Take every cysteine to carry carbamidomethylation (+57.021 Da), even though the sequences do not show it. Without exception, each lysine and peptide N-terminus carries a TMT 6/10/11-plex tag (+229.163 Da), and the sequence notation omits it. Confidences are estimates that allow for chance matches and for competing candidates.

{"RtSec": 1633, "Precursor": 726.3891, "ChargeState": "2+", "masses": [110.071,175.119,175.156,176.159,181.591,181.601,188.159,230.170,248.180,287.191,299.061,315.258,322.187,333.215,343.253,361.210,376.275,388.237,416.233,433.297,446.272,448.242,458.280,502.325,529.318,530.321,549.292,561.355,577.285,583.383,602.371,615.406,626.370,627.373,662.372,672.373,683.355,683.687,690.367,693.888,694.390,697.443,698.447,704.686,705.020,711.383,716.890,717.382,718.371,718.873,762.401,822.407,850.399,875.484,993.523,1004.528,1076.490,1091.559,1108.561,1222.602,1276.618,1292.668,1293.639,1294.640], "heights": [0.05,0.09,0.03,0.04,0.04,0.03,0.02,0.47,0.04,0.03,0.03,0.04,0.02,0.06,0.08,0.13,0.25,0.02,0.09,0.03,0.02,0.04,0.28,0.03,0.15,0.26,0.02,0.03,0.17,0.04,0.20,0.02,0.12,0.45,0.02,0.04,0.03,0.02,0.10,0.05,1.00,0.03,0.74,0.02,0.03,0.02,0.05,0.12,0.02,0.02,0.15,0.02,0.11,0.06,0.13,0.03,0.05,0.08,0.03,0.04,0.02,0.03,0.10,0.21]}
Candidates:
1) MSEICPEK (99%)
Mods: only the fixed ones
Elemental formula: C56[13C]8H108N12[15N]2O19S2
Calculated monoisotopic mass: 1450.7566 Da
Precursor error: +4.9 ppm
Intensity explained: 31%
Backbone bonds with an ion: 6 of 7
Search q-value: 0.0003
Source protein: Rhodanese domain-containing protein (DQK91_09835, A0A6P1ZHS7)
Location: 57-64
Organism: Oceanidesulfovibrio marinus
Neutral mass: 1450.764 Da
Annotation:
230.170 cleaved tag
376.275 y1+
602.371 y3+
577.285 b3+
762.401 y4+
361.210 b1+
717.382 precursor-H2O++
850.399 b5+
690.367 b4+
1091.559 y7+
875.484 y5+
333.215 a1+
1076.490 b7+
448.242 b2+
1004.528 y6+
822.407 a5+
549.292 a3+
662.372 a4+

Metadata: Sample species: Oceanidesulfovibrio marinus. Experimental condition: run type: fraction series; strain: CS1; material: cells. The peptides result from digestion with trypsin. Acquisition: HCD on Q Exactive Plus.